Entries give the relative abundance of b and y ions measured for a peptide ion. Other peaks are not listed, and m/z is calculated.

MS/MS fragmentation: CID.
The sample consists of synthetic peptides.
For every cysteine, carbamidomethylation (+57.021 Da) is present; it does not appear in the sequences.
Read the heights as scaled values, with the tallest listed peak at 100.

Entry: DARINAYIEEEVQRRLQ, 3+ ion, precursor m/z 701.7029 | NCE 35
260.160 / 8% (y2)
286.685 / 3% (y4++)
321.172 / 3% (b6++)
343.172 / 8% (b3)
350.714 / 3% (y5++)
400.248 / 36% (y6++)
402.704 / 6% (b7++)
416.262 / 10% (y3)
456.257 / 11% (b4)
459.246 / 12% (b8++)
464.770 / 53% (y7++)
523.767 / 11% (b9++)
529.291 / 74% (y8++)
570.299 / 24% (b5)
572.363 / 18% (y4)
588.288 / 20% (b10++)
593.812 / 12% (y9++)
641.337 / 26% (b6)
650.354 / 24% (y10++)
702.344 / 1% (b12++)
731.886 / 17% (y11++)
766.373 / 14% (b13++)
767.405 / 24% (y12++)
799.490 / 17% (y6)
804.400 / 43% (b7)
824.426 / 85% (y13++)
844.424 / 27% (b14++)
880.968 / 100% (y14++)
917.484 / 24% (b8)
922.474 / 34% (b15++)
928.532 / 18% (y7)
979.016 / 86% (b16++)
994.537 / 6% (y16++)
1046.526 / 31% (b9)
1057.575 / 3% (y8)
1175.569 / 16% (b10)
1186.617 / 1% (y9)
1299.702 / 1% (y10)
1304.612 / 8% (b11)
1403.680 / 1% (b12)
1462.765 / 1% (y11)
1531.739 / 1% (b13)

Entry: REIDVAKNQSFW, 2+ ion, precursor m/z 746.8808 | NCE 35
286.151 / 4% (b2)
352.166 / 7% (y2)
399.235 / 10% (b3)
405.201 / 1% (y6++)
406.735 / 2% (b7++)
439.198 / 1% (y3)
463.756 / 4% (b8++)
490.253 / 11% (y8++)
514.262 / 100% (b4)
527.786 / 12% (b9++)
547.767 / 1% (y9++)
567.256 / 5% (y4)
571.302 / 10% (b10++)
604.309 / 3% (y10++)
613.330 / 65% (b5)
644.836 / 23% (b11++)
668.830 / 2% (y11++)
681.299 / 13% (y5)
684.367 / 80% (b6)
809.394 / 15% (y6)
812.462 / 51% (b7)
880.431 / 17% (y7)
926.505 / 12% (b8)
979.500 / 42% (y8)
1054.564 / 13% (b9)
1094.526 / 3% (y9)
1141.596 / 6% (b10)
1207.611 / 2% (y10)
1288.664 / 1% (b11)
1336.653 / 1% (y11)

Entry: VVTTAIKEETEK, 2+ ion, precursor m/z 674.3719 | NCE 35
199.144 / 2% (b2)
276.155 / 1% (y2)
300.192 / 3% (b3)
357.231 / 1% (b7++)
377.203 / 6% (y3)
382.195 / 1% (y6++)
401.239 / 1% (b4)
438.737 / 1% (y7++)
472.277 / 5% (b5)
474.256 / 4% (y8++)
486.274 / 3% (b9++)
506.246 / 8% (y4)
524.780 / 15% (y9++)
575.304 / 100% (y10++)
585.361 / 4% (b6)
601.319 / 1% (b11++)
624.838 / 18% (y11++)
635.288 / 19% (y5)
713.456 / 1% (b7)
763.383 / 28% (y6)
842.498 / 6% (b8)
876.467 / 35% (y7)
947.504 / 20% (y8)
971.541 / 8% (b9)
1048.552 / 14% (y9)
1072.589 / 3% (b10)
1149.600 / 31% (y10)
1201.631 / 5% (b11)
1248.668 / 1% (y11)

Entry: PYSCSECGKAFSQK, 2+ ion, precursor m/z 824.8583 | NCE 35
261.123 / 12% (b2)
275.171 / 3% (y2)
348.155 / 21% (b3)
362.203 / 41% (y3)
463.232 / 4% (y8++)
508.186 / 13% (b4)
509.272 / 41% (y4)
527.753 / 2% (y9++)
535.208 / 7% (b9++)
570.726 / 1% (b10++)
571.269 / 6% (y10++)
580.309 / 65% (y5)
595.218 / 7% (b5)
644.260 / 5% (b11++)
651.284 / 25% (y11++)
687.776 / 6% (b12++)
694.800 / 100% (y12++)
708.404 / 22% (y6)
724.261 / 16% (b6)
751.806 / 20% (b13++)
765.425 / 45% (y7)
776.332 / 62% (y13++)
884.291 / 14% (b7)
925.456 / 75% (y8)
941.313 / 5% (b8)
1054.499 / 29% (y9)
1069.408 / 42% (b9)
1140.445 / 34% (b10)
1141.531 / 63% (y10)
1287.513 / 51% (b11)
1301.561 / 26% (y11)
1374.545 / 24% (b12)
1388.593 / 50% (y12)
1502.604 / 9% (b13)

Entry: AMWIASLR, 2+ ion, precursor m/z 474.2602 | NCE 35
175.119 / 17% (y1)
203.085 / 22% (b2)
288.203 / 5% (y2)
373.221 / 84% (y6++)
375.235 / 29% (y3)
389.164 / 33% (b3)
438.742 / 3% (y7++)
446.272 / 66% (y4)
502.248 / 31% (b4)
559.356 / 45% (y5)
573.285 / 23% (b5)
660.317 / 4% (b6)
745.436 / 100% (y6)
773.401 / 2% (b7)
876.476 / 1% (y7)

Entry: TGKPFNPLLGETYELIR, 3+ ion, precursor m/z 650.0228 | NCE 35
201.147 / 1% (y3++)
266.150 / 1% (b5++)
287.171 / 14% (b3)
288.203 / 25% (y2)
323.171 / 2% (b6++)
347.200 / 2% (y5++)
371.698 / 35% (b7++)
384.224 / 1% (b4)
397.724 / 4% (y6++)
401.287 / 15% (y3)
428.240 / 51% (b8++)
462.245 / 6% (y7++)
484.782 / 100% (b9++)
490.756 / 3% (y8++)
513.293 / 12% (b10++)
530.330 / 26% (y4)
531.293 / 9% (b5)
547.298 / 22% (y9++)
577.814 / 17% (b11++)
628.338 / 50% (b12++)
645.336 / 1% (b6)
652.366 / 1% (y11++)
693.393 / 52% (y5)
709.869 / 13% (b13++)
742.388 / 1% (b7)
774.391 / 14% (b14++)
782.922 / 1% (y13++)
794.441 / 40% (y6)
830.933 / 44% (b15++)
831.448 / 44% (y14++)
855.472 / 30% (b8)
887.475 / 36% (b16++)
895.496 / 1% (y15++)
923.483 / 22% (y7)
968.556 / 12% (b9)
980.505 / 96% (y8)
1025.578 / 5% (b10)
1093.589 / 36% (y9)
1154.620 / 3% (b11)
1206.673 / 1% (y10)
1255.668 / 1% (b12)
1303.726 / 1% (y11)
1417.769 / 1% (y12)
1418.731 / 1% (b13)

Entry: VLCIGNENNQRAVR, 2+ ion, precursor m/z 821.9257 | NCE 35
274.187 / 19% (y2)
345.224 / 39% (y3)
373.190 / 66% (b3)
429.239 / 33% (y7++)
486.274 / 10% (b4)
493.760 / 10% (y8++)
501.326 / 9% (y4)
543.296 / 6% (b5)
550.781 / 9% (y9++)
579.292 / 28% (y10++)
629.384 / 17% (y5)
635.834 / 37% (y11++)
657.339 / 9% (b6)
685.336 / 11% (b12++)
715.849 / 66% (y12++)
734.870 / 4% (b13++)
743.427 / 14% (y6)
772.392 / 28% (y13++)
786.381 / 23% (b7)
857.470 / 68% (y7)
900.424 / 3% (b8)
986.513 / 8% (y8)
1014.467 / 6% (b9)
1100.556 / 6% (y9)
1142.526 / 9% (b10)
1157.577 / 24% (y10)
1270.661 / 12% (y11)
1298.627 / 30% (b11)
1369.664 / 15% (b12)
1430.692 / 3% (y12)
1468.733 / 100% (b13)

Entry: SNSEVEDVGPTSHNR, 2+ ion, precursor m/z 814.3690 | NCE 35
289.114 / 4% (b3)
289.162 / 4% (y2)
418.157 / 4% (b4)
426.221 / 5% (y3)
434.225 / 1% (y8++)
513.253 / 9% (y4)
517.225 / 6% (b5)
556.260 / 2% (y10++)
605.794 / 6% (y11++)
614.300 / 3% (y5)
646.268 / 5% (b6)
670.292 / 4% (b13++)
670.315 / 4% (y12++)
711.353 / 28% (y6)
713.831 / 12% (y13++)
727.313 / 2% (b14++)
761.295 / 17% (b7)
768.375 / 100% (y7)
770.853 / 4% (y14++)
860.363 / 8% (b8)
867.443 / 50% (y8)
917.385 / 3% (b9)
982.470 / 27% (y9)
1014.437 / 1% (b10)
1111.513 / 31% (y10)
1115.485 / 2% (b11)
1202.517 / 2% (b12)
1210.581 / 10% (y11)
1339.576 / 5% (b13)
1339.624 / 5% (y12)
1426.656 / 1% (y13)
1453.619 / 4% (b14)

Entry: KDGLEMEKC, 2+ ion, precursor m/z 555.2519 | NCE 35
179.048 / 34% (y1)
244.129 / 14% (b2)
272.142 / 1% (b5++)
284.117 / 2% (y4++)
301.151 / 1% (b3)
307.143 / 17% (y2)
402.184 / 1% (b7++)
414.235 / 7% (b4)
436.186 / 9% (y3)
466.231 / 4% (b8++)
491.204 / 1% (y8++)
543.277 / 18% (b5)
567.227 / 18% (y4)
674.318 / 14% (b6)
696.269 / 20% (y5)
803.360 / 57% (b7)
809.353 / 4% (y6)
866.375 / 42% (y7)
931.455 / 100% (b8)
981.402 / 61% (y8)

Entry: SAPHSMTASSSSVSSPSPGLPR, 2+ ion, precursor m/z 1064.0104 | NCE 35
385.256 / 2% (y3)
393.188 / 5% (b4)
442.277 / 3% (y4)
480.220 / 6% (b5)
522.724 / 1% (b11++)
539.330 / 40% (y5)
542.293 / 1% (y11++)
566.240 / 1% (b12++)
611.261 / 7% (b6)
615.775 / 1% (b13++)
626.362 / 8% (y6)
629.325 / 1% (y13++)
659.291 / 1% (b14++)
708.360 / 1% (y15++)
712.308 / 14% (b7)
723.415 / 100% (y7)
751.333 / 1% (b16++)
783.345 / 23% (b8)
810.447 / 49% (y8)
824.404 / 1% (y17++)
843.375 / 1% (b18++)
870.377 / 18% (b9)
871.886 / 5% (b19++)
897.479 / 89% (y9)
928.428 / 1% (b20++)
936.449 / 7% (y19++)
957.409 / 13% (b10)
996.547 / 20% (y10)
1044.442 / 9% (b11)
1083.579 / 29% (y11)
1131.474 / 7% (b12)
1170.611 / 39% (y12)
1230.542 / 34% (b13)
1257.643 / 41% (y13)
1317.574 / 25% (b14)
1344.675 / 71% (y14)
1404.606 / 33% (b15)
1415.713 / 45% (y15)
1501.659 / 3% (b16)
1516.760 / 49% (y16)
1588.691 / 24% (b17)
1647.801 / 21% (y17)
1685.744 / 1% (b18)
1734.833 / 31% (y18)
1742.765 / 2% (b19)
1855.849 / 19% (b20)
1871.892 / 6% (y19)
1952.902 / 2% (b21)
1968.944 / 1% (y20)

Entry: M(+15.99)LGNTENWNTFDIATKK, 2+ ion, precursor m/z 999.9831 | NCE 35
318.148 / 2% (b3)
376.255 / 7% (y3)
432.191 / 4% (b4)
447.293 / 23% (y4)
462.263 / 5% (y8++)
519.285 / 4% (y9++)
533.239 / 6% (b5)
560.377 / 53% (y5)
612.325 / 6% (y10++)
662.281 / 12% (b6)
669.346 / 10% (y11++)
675.404 / 33% (y6)
776.324 / 17% (b7)
822.472 / 17% (y7)
841.413 / 21% (y14++)
869.923 / 100% (y15++)
923.520 / 33% (y8)
926.465 / 23% (y16++)
926.930 / 23% (b16++)
962.404 / 22% (b8)
1037.563 / 47% (y9)
1076.447 / 4% (b9)
1177.494 / 9% (b10)
1223.642 / 41% (y10)
1324.563 / 6% (b11)
1337.685 / 65% (y11)
1439.590 / 34% (b12)
1466.727 / 30% (y12)
1552.674 / 9% (b13)
1567.775 / 18% (y13)
1681.818 / 6% (y14)
1724.758 / 7% (b15)
1738.839 / 15% (y15)
1851.924 / 1% (y16)
1852.853 / 1% (b16)

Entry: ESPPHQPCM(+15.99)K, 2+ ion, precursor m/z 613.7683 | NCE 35
217.082 / 1% (b2)
274.627 / 1% (b5++)
294.148 / 1% (y2)
314.135 / 1% (b3)
408.678 / 5% (y6++)
454.179 / 1% (y3)
457.205 / 2% (y7++)
505.731 / 100% (y8++)
540.716 / 2% (b9++)
548.246 / 3% (b5)
549.247 / 14% (y9++)
551.232 / 18% (y4)
676.305 / 7% (b6)
679.290 / 3% (y5)
773.358 / 1% (b7)
816.349 / 2% (y6)
913.402 / 4% (y7)
933.388 / 1% (b8)
1010.455 / 2% (y8)
1080.424 / 1% (b9)